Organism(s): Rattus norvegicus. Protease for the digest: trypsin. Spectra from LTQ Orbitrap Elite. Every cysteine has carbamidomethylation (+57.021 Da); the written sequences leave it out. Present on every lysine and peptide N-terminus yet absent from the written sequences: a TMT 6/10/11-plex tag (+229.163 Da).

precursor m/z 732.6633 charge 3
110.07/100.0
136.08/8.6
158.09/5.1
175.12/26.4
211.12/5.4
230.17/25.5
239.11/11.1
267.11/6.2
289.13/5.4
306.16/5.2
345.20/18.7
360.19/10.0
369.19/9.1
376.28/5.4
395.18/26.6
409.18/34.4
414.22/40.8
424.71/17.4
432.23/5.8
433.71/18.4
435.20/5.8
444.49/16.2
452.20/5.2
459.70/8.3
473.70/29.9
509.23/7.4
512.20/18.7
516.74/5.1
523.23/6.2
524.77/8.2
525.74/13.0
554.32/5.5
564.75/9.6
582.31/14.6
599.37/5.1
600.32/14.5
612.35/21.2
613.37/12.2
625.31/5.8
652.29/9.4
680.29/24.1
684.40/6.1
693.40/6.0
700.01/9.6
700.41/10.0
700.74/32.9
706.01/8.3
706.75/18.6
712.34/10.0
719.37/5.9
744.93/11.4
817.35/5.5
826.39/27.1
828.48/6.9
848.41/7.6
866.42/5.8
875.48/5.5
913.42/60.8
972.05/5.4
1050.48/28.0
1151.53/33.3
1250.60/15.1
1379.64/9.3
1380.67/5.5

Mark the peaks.
- y1 +R, 175.12
- y2 +M, 306.16
- y5 +GVY, 625.31
- y6 +S, 712.34
- y7 +N, 826.39
- y8 +S, 913.42
- y9 +H, 1050.48
- y9^2, 525.74
- y10 +T, 1151.53
- y11 +V, 1250.60
- y12 +E, 1379.64
- b1 +D, 345.20
- b2 +S(ph), 512.20
- b4 +PA, 680.29
- b5 +H, 817.35
- b5^2, 409.18
- b6^2 +E, 473.70
- b7^2 +V, 523.23
- y1-17, 158.09
- y2-17, 289.13
- y3-17, 452.20
- y9-18^2, 516.74
- b2-98, 414.22
- b4-98, 582.31
- b5-98, 719.37
- b5-98^2, 360.19
- b6-98, 848.41
- b6-98^2, 424.71
- b8-98^2, 524.77
- b8-18^2, 564.75
- a4, 652.29
- precursor-98^3, 700.01
- int(TH-28), 211.12
- int(TH), 239.11
- int(HE), 267.11
- int(PAHE), 435.20
- imm(H), 110.07
- imm(Y), 136.08
- intact tag, 230.17

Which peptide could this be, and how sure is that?
DS(ph)PAHEVTHSNSGVYMR
Conf.: almost certain, 99%